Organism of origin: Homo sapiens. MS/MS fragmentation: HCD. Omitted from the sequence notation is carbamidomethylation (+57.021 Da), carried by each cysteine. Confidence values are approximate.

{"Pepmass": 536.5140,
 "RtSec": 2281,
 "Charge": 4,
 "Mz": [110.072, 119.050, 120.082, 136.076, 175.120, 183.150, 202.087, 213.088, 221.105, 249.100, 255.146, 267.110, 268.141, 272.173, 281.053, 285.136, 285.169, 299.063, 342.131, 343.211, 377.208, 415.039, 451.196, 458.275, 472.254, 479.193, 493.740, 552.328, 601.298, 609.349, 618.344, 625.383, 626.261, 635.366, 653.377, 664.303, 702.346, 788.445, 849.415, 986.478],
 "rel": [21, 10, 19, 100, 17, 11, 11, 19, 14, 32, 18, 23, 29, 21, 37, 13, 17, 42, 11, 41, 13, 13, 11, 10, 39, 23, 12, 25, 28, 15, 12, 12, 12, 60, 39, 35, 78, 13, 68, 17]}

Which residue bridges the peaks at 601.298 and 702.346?
The step is 101.048; threonine (T) has residue mass 101.048 and matches it.

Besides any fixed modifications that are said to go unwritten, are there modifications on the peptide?
Negative.

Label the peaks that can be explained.
y1+ +R	175.12
y2+ +P	272.17
y3+ +A	343.21
y4+ +E	472.25
y5+ +E	601.30
y6+ +T	702.35
y7+ +F	849.42
y8+ +H	986.48
y8++	493.74
y11++ +PDE	664.30
b2+ +QR	285.17
b5+ +PLG	552.33
b6+ +T	653.38
y2-NH3+	255.15
b2-NH3+	268.14
b6-H2O+	635.37
a6+	625.38
int(PD)	213.09
int(EH-H2O)	249.10
int(EH)	267.11
int(HF)	285.14
int(PDE)	342.13
int(PDEH)	479.19
int(PDEHF)	626.26
immonium H	110.07
immonium F	120.08
immonium Y	136.08

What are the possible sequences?
- QRPLGTYPDEHFTEEAPR (prob. 0.99)